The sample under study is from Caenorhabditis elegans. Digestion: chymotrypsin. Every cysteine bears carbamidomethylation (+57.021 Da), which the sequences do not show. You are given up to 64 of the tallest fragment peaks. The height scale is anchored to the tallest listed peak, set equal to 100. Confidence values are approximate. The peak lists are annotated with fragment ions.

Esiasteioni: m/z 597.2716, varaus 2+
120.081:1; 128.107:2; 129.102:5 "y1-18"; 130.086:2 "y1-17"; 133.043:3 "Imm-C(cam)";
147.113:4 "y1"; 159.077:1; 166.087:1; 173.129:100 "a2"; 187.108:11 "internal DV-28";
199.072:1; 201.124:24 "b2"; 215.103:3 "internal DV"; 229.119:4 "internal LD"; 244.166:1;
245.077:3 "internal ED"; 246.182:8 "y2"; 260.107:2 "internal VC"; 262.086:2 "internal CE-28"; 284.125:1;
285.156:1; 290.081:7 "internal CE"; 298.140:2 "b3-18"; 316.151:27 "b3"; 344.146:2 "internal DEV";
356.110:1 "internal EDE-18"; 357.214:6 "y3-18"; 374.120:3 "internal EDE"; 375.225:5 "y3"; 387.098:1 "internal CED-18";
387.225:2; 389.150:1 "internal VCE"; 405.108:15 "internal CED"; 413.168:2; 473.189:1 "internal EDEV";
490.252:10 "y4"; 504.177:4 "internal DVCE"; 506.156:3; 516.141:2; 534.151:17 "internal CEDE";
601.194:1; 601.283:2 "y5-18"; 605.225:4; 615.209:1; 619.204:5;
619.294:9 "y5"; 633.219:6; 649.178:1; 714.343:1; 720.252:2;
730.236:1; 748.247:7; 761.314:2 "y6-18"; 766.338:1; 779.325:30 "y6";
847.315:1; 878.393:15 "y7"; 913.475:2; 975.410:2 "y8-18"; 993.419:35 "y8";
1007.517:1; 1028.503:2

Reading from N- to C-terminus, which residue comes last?
Lysine (K)

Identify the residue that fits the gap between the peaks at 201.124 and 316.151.
Here the gap is 115.027, a match for aspartate (D) with its residue mass of 115.027.

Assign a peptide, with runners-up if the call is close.
SLDVCEDEVK
Match confidence: confident

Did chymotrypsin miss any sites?
Total missed: 1 (after L2).

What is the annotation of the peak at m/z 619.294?
m/z 619.294 is y5: the last 5 residues (EDEVK), charge 1+.